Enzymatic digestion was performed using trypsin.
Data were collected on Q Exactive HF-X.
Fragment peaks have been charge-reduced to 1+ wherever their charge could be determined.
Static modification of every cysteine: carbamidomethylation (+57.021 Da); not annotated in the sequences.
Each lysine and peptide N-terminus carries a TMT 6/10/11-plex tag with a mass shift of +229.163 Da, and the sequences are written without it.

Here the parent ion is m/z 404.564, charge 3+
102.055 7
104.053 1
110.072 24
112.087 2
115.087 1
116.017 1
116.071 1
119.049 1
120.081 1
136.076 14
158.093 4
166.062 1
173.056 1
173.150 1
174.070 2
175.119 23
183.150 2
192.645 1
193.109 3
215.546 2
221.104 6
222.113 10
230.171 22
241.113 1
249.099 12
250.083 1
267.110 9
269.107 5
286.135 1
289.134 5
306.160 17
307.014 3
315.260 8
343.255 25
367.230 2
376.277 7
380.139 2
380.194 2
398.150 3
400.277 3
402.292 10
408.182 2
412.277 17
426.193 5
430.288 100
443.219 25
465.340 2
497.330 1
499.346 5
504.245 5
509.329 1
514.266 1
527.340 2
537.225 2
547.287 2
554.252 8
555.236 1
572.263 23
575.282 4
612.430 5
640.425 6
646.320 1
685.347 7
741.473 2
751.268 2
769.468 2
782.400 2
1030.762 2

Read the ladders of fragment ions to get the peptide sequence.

For the precursor at m/z 404.564 in charge state 3+, the neutral mass is 1210.670 Da.

y series, reading in from the C-terminus, initial value water plus a proton (19.018):
y1 175.119: +156.101 = R
y2 306.160: +131.041 = M
y3 443.219: +137.059 = H
y4 572.263: +129.044 = E
y5 685.347: +113.084 = L/I
y6 782.400: +97.053 = P
The last y ion falls 429.28 short of MH+, which corresponds to a gap, perhaps L/I + S, or T + V, after taking off the terminal +229.16

In the b series, reading runs from the N-terminus and begins at a proton (1.007):
b1 343.255: +342.248 = L/I with the terminal +229.16
b2 430.288: +87.033 = S
b3 527.340: +97.052 = P
b4 640.425: +113.085 = L/I
b5 769.468: +129.043 = E
MH+ - H2O - last b ion: 424.20 = a gap (residues unknown)

LSPLEHMR is the matched peptide, and its calculated mass is 1210.670 Da. The steps do not tell L from I, so the letters chosen there are not shown by the ladders.

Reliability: 99%
Peak identities:
- 102.055: imm. E
- 104.053: imm. M
- 110.072: imm. H
- 112.087: imm. R-17
- 158.093: y1-17
- 175.119: y1
- 222.113: y3(2+)
- 230.171: whole tag
- 241.113: internal HM-28
- 249.099: internal EH-18
- 267.110: internal EH
- 269.107: internal HM
- 289.134: y2-17
- 306.160: y2
- 315.260: a1
- 343.255: b1
- 380.139: internal EHM-18
- 380.194: internal LEH
- 398.150: internal EHM
- 402.292: a2
- 412.277: b2-18
- 426.193: y3-17
- 430.288: b2
- 443.219: y3
- 499.346: a3
- 509.329: b3-18
- 527.340: b3
- 554.252: y4-18
- 555.236: y4-17
- 572.263: y4
- 612.430: a4
- 640.425: b4
- 685.347: y5
- 741.473: a5
- 769.468: b5
- 782.400: y6